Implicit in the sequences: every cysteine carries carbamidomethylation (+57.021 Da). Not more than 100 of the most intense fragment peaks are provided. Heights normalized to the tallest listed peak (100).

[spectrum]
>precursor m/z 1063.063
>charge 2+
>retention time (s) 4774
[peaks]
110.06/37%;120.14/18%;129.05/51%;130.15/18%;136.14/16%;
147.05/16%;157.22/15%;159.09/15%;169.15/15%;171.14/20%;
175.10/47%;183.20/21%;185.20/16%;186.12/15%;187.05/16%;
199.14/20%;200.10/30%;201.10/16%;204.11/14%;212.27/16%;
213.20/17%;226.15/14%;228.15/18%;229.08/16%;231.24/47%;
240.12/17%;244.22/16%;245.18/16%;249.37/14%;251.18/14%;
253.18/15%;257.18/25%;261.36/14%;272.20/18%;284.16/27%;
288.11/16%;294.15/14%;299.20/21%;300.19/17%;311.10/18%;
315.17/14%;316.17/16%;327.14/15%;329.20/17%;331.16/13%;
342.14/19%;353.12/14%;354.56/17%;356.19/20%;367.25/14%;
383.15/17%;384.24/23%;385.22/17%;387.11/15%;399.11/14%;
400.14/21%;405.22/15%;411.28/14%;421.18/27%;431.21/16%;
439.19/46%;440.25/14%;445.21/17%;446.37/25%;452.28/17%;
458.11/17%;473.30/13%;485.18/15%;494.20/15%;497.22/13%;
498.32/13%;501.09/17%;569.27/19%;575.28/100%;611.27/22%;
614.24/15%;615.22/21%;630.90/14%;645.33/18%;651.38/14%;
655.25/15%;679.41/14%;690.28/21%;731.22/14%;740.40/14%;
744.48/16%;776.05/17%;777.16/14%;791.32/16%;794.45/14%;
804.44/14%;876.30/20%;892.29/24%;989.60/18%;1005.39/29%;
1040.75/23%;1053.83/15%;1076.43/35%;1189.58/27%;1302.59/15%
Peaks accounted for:
175.10 y1
575.28 y5
690.28 y6
791.32 y7
892.29 y8
1005.39 y9
1076.43 y10
1189.58 y11
1302.59 y12
439.19 b3
651.38 b5
421.18 b3-H2O
120.14 immonium F
136.14 immonium Y
440.25 b3 13C
Best match: KYFPDATILALTTN(+0.98)EVTAR [confident]
Chemical formula: C96H153N23O31; Monoisotopic mass: 2124.1103 Da; Matched intensity: 23%; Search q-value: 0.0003

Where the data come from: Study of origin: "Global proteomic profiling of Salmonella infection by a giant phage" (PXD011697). Sample: Salmonella phage SPN3US. Recorded for this sample: material: cells; medium: M9CA medium with glucose. Digested with trypsin. Mass spectrometer used: Orbitrap Fusion Lumos. Fragment masses are of low resolution, good to about 0.5 m/z.